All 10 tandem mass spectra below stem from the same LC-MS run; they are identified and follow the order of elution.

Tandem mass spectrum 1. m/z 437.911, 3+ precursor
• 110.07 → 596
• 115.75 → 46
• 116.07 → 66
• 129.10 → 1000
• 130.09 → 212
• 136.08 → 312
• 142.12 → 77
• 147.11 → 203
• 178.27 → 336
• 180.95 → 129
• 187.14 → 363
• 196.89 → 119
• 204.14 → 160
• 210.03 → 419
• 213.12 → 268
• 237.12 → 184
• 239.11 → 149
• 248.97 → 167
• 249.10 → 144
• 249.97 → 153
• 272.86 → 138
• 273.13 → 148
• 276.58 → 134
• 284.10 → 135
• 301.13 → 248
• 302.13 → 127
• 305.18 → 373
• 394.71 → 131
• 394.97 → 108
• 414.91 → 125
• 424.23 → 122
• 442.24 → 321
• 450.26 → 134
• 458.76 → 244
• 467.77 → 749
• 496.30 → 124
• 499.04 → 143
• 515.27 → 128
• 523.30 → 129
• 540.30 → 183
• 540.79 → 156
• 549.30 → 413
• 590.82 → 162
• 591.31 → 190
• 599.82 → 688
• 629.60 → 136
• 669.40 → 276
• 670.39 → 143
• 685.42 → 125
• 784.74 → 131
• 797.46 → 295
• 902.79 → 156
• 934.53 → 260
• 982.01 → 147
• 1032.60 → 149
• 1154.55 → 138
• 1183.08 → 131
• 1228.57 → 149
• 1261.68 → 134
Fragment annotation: y1 = 147.11, y2 = 204.14, y3 = 305.18, y4 = 442.24, y6 = 669.40, y7 = 797.46, y8 = 934.53, y8 2+ = 467.77, y9 2+ = 549.30, y10 2+ = 599.82, b4 = 515.27, y1-H2O = 129.10, y1-NH3 = 130.09, y4-H2O = 424.23, y5-H2O = 523.30, y8-H2O 2+ = 458.76, y9-H2O 2+ = 540.30, y9-NH3 2+ = 540.79, y10-H2O 2+ = 590.82, y10-NH3 2+ = 591.31, a2 = 187.14, internal HT = 239.11, internal YH-CO = 273.13, internal YH = 301.13, imm H = 110.07, imm Y = 136.08
Possible identities:
  LTYHQKVHTGK (99%)
Theoretical neutral mass: 1310.7095 Da
Intensity explained: 62%

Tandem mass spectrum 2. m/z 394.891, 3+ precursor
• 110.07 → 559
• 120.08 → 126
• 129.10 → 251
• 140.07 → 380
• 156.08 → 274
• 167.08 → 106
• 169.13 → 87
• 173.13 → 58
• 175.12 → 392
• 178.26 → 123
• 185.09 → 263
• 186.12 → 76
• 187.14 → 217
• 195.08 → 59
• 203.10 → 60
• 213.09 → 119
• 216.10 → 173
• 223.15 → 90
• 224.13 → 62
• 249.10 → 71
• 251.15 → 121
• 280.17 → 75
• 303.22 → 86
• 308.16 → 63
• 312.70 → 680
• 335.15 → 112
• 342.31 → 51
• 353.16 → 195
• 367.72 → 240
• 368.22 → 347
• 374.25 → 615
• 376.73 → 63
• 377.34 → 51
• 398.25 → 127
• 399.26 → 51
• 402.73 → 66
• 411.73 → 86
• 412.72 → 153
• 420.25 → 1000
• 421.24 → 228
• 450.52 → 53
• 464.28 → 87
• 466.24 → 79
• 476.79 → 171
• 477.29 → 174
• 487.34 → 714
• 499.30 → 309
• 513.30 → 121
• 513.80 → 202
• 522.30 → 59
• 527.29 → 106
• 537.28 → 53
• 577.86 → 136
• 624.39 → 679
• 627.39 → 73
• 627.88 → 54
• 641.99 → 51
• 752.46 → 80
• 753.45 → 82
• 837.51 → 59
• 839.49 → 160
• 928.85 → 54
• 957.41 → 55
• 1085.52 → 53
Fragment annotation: y1 = 175.12, y2 = 303.22, y3 = 374.25, y4 = 487.34, y5 = 624.39, y5 2+ = 312.70, y6 = 752.46, y6 2+ = 376.73, y7 = 839.49, y7 2+ = 420.25, y8 2+ = 476.79, y6-NH3 2+ = 368.22, y7-NH3 2+ = 411.73, b2-H2O = 213.09, a2 = 203.10, internal SQ = 216.10, internal HI-CO = 223.15, internal HI = 251.15, internal SQH-H2O = 335.15, internal SQH = 353.16, internal ISQH = 466.24, imm H = 110.07, y8 2+ M+1 = 477.29
Possible identities:
  ETISQHIAKR (99%)
Theoretical neutral mass: 1181.6517 Da
Intensity explained: 58%

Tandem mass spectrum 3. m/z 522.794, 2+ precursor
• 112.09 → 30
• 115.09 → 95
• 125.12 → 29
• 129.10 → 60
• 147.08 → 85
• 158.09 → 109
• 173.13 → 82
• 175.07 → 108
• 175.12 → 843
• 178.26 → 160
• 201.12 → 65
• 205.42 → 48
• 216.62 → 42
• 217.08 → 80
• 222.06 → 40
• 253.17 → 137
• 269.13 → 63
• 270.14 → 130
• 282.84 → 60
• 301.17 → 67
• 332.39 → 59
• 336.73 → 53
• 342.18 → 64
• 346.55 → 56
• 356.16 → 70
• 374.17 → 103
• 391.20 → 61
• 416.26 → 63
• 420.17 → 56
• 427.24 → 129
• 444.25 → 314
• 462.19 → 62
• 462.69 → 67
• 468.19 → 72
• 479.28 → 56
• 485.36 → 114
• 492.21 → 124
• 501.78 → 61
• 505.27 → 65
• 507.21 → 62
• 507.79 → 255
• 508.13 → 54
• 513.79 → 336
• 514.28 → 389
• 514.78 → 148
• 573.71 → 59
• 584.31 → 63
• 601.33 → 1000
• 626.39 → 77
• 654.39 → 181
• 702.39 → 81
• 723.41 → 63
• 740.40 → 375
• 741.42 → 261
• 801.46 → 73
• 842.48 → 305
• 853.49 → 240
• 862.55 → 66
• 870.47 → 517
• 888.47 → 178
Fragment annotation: y1 = 175.12, y3 = 391.20, y5 = 601.33, y5 2+ = 301.17, y8 2+ = 479.28, b2 = 175.07, b4 = 444.25, b6 = 654.39, b7 = 741.42, b8 = 870.47, y1-NH3 = 158.09, y3-NH3 = 374.17, y5-NH3 = 584.31, y6-NH3 = 740.40, y7-NH3 = 853.49, b3-H2O = 270.14, b4-NH3 = 427.24, b7-H2O = 723.41, a2 = 147.08, a8 = 842.48, prec-H2O 2+ = 513.79, prec-NH3 2+ = 514.28, internal SI-CO = 173.13, internal SI = 201.12, internal SE = 217.08, imm R-NH3 = 112.09
Possible identities:
  SSIRPISER (99%)
Theoretical neutral mass: 1043.5724 Da
Intensity explained: 68%

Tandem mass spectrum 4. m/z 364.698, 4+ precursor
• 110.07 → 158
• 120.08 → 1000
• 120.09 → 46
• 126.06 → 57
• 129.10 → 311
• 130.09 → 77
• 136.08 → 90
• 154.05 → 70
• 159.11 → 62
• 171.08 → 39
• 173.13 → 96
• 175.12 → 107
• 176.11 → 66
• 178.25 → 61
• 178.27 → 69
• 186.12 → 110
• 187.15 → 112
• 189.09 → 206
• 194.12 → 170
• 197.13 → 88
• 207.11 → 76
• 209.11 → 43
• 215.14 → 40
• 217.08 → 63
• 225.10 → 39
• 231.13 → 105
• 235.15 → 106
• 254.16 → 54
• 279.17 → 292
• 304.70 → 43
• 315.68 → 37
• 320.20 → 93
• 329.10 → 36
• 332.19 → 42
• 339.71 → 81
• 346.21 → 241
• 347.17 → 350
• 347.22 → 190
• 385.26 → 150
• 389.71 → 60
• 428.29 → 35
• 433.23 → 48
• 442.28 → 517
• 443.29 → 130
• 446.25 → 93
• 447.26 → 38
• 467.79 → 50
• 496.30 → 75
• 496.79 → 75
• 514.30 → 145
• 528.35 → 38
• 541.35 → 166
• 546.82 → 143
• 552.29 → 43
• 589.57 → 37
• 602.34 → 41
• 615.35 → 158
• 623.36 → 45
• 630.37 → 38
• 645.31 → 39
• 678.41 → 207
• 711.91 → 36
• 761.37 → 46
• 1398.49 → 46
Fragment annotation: y4 = 442.28, y5 = 541.35, y6 = 678.41, y6 2+ = 339.71, y9 2+ = 467.79, y10 2+ = 496.30, y11 2+ = 546.82, y12-H2O 2+ = 602.34, a2 = 207.11, imm H = 110.07, imm F = 120.08
Possible identities:
  FSETGAGKHVPRAV (90%)
Theoretical neutral mass: 1454.7630 Da
Intensity explained: 34%

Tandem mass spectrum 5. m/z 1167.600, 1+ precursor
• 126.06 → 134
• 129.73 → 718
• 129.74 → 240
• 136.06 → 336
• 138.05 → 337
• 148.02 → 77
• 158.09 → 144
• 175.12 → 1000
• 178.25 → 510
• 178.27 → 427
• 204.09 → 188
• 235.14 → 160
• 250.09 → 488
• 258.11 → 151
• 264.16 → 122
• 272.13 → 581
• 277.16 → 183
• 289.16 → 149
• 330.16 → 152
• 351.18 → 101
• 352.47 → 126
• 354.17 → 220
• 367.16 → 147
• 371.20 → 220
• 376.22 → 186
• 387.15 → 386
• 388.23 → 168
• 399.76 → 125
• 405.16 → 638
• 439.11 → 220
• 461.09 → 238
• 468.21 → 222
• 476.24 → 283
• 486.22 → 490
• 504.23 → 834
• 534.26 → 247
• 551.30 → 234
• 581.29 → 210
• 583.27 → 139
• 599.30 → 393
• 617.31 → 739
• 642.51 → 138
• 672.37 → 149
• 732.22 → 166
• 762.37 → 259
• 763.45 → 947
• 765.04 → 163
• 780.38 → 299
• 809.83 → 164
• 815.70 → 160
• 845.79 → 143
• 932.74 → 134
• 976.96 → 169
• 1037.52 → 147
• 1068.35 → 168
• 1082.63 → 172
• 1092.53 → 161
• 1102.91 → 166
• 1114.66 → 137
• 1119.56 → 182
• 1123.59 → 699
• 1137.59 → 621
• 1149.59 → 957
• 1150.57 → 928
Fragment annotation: y1 = 175.12, y2 = 289.16, y3 = 388.23, y4 = 551.30, y6 = 763.45, b4 = 405.16, b5 = 504.23, b6 = 617.31, b7 = 780.38, b5-H2O = 486.22, b6-H2O = 599.30, b7-H2O = 762.37, a5 = 476.24, prec-H2O = 1149.59, prec-NH3 = 1150.57, internal VLY = 376.22
Possible identities:
  SSTEVLYVNR (99%)
Theoretical neutral mass: 1166.5932 Da
Intensity explained: 43%

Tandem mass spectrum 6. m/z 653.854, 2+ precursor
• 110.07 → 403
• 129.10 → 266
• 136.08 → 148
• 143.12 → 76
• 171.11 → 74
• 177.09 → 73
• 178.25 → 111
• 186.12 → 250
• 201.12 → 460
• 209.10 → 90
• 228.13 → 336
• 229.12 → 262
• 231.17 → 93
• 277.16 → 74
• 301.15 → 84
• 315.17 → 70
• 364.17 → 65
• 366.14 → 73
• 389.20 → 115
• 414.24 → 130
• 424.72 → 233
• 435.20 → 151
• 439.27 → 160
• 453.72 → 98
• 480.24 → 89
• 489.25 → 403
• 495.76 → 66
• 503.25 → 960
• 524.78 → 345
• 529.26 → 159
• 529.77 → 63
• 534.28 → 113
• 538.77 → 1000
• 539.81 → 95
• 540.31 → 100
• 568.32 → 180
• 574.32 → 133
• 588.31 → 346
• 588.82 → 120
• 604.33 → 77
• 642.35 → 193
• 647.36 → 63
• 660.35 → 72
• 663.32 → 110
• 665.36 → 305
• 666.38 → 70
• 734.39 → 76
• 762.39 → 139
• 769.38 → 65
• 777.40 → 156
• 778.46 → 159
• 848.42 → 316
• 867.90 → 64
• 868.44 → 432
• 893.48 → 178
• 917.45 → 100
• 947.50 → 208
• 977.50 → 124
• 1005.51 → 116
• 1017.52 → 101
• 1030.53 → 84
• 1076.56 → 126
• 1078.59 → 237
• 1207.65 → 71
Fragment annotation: y2 = 231.17, y4 = 439.27, y5 = 568.32, y6 = 665.36, y7 = 778.46, y8 = 893.48, y10 = 1078.59, y10 2+ = 539.81, y11 = 1207.65, y11 2+ = 604.33, b2 = 229.12, b4 = 414.24, b5 = 529.26, b6 = 642.35, b8 = 868.44, b9 = 1005.51, b9 2+ = 503.25, b10 = 1076.56, b10 2+ = 538.77, b11 2+ = 588.31, y6-H2O = 647.36, b10-H2O 2+ = 529.77, a2 = 201.12, internal AV-CO = 143.12, internal AV = 171.11, internal GK = 186.12, internal HA = 209.10, internal GKD = 301.15, internal EGK = 315.17, internal PEH = 364.17, internal PEHA = 435.20, internal PEHAV = 534.28, imm H = 110.07, y10 2+ M+1 = 540.31
Possible identities:
  VEGKDLPEHAVL (99%)
Theoretical neutral mass: 1305.6929 Da
Intensity explained: 63%

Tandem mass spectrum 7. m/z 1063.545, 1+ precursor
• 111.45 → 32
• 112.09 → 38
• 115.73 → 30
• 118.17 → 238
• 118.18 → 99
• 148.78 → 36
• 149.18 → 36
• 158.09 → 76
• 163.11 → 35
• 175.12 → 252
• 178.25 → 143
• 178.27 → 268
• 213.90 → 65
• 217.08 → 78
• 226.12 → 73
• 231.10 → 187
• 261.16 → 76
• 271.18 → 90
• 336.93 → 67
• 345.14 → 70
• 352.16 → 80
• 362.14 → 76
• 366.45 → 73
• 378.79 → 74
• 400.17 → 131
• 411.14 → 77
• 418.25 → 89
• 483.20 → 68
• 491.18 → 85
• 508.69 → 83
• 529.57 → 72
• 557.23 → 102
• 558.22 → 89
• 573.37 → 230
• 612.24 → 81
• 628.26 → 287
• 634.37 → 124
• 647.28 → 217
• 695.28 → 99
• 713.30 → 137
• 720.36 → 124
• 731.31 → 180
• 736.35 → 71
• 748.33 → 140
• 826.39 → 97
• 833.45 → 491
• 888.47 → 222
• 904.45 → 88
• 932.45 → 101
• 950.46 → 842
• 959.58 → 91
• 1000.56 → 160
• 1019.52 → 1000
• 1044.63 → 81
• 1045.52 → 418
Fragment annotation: y5 = 573.37, y7 = 833.45, b2 = 231.10, b3 = 362.14, b4 = 491.18, b5 = 647.28, b6 = 748.33, b8 = 932.45, b6-NH3 = 731.31, a8 = 904.45, prec-H2O = 1045.52, imm R-NH3 = 112.09
Possible identities:
  TEMERTLAL (99%)
Theoretical neutral mass: 1062.5379 Da
Intensity explained: 27%

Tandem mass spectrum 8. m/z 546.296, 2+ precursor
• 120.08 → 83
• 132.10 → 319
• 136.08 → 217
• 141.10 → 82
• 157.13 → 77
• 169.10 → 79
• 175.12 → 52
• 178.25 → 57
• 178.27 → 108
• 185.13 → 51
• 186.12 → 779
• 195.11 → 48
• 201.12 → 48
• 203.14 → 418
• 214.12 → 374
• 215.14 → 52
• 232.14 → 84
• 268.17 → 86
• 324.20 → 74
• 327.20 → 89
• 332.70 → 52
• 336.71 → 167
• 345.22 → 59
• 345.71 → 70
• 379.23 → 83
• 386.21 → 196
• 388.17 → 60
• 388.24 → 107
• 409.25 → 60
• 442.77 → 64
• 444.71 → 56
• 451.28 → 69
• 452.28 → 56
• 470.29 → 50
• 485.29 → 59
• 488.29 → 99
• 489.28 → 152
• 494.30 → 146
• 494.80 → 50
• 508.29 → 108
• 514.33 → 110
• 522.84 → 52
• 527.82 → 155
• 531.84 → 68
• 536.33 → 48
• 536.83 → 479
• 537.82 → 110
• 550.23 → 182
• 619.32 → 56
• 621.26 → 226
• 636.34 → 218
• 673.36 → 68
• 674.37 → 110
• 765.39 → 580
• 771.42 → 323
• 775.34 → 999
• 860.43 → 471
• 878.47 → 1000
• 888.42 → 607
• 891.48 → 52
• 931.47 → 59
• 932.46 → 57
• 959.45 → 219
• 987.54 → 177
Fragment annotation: y1 = 175.12, y2 = 232.14, y3 = 345.22, y4 = 508.29, y5 = 636.34, y6 = 765.39, y7 = 878.47, b2 = 214.12, b3 = 327.20, y5-NH3 = 619.32, a2 = 186.12, imm Y = 136.08
Possible identities:
  NVIEQYIGR (99%)
Theoretical neutral mass: 1090.5771 Da
Intensity explained: 32%

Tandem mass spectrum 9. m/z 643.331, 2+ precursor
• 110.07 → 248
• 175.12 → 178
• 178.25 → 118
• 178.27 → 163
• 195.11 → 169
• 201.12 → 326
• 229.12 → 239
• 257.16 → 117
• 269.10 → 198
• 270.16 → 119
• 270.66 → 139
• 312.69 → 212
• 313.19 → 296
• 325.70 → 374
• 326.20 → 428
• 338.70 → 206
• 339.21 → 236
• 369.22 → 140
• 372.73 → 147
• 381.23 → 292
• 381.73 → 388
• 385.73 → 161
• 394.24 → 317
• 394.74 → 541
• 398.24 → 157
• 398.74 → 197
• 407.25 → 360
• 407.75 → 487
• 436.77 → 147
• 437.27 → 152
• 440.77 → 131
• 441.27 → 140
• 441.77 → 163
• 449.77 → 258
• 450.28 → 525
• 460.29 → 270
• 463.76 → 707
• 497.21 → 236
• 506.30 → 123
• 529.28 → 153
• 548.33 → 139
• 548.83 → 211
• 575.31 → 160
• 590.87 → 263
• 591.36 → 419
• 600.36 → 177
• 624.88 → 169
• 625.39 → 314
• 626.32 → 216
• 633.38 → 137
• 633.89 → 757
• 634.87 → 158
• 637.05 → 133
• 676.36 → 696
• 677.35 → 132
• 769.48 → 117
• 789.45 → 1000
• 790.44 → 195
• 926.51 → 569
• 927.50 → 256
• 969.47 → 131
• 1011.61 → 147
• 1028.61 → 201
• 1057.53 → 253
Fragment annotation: y1 = 175.12, y4 = 460.29, y5 = 575.31, y6 = 676.36, y7 = 789.45, y8 = 926.51, y8 2+ = 463.76, y9 = 1057.53, y9 2+ = 529.28, b2 = 229.12, b4 = 497.21, y2-NH3 = 257.16, a2 = 201.12, imm H = 110.07
Possible identities:
  DIMHLTDSVVR (99%)
Theoretical neutral mass: 1284.6496 Da
Intensity explained: 30%

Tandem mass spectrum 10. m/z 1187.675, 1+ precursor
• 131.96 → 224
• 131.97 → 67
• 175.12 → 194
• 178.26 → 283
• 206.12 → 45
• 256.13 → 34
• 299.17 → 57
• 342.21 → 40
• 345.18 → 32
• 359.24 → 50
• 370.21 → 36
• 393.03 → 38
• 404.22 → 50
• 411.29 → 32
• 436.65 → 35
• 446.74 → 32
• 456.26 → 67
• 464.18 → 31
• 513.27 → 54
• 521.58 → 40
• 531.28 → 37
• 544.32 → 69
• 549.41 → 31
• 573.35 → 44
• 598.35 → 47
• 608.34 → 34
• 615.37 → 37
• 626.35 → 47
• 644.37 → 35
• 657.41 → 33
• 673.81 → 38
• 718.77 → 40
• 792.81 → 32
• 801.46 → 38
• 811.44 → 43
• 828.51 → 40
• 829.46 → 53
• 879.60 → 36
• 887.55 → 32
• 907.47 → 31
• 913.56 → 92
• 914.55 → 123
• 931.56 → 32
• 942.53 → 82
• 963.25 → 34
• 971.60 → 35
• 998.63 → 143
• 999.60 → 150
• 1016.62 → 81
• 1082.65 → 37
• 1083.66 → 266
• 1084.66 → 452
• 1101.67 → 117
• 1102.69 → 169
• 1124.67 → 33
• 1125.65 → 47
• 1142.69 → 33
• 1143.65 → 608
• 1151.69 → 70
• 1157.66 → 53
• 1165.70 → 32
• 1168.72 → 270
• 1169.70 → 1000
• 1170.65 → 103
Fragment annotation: y1 = 175.12, y3 = 359.24, y5 = 544.32, y6 = 657.41, y8 = 801.46, y9 = 914.55, b6 = 531.28, b7 = 644.37, b10 = 942.53, b6-H2O = 513.27, b7-H2O = 626.35, b9-H2O = 811.44, prec-NH3 = 1170.65
Possible identities:
  TTALGSLANIAR (90%)
Theoretical neutral mass: 1186.6670 Da
Intensity explained: 14%

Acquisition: Biological source: Homo sapiens. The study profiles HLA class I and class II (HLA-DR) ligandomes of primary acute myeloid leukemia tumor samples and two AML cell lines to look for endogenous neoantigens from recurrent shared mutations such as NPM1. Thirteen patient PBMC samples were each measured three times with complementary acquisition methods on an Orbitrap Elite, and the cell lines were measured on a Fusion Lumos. Experimental condition: clinical group: acute myeloid leukemia; extract: HLA-bound peptides (immunoprecipitation). These are peptides measured without any protease digest. Fragmented by HCD.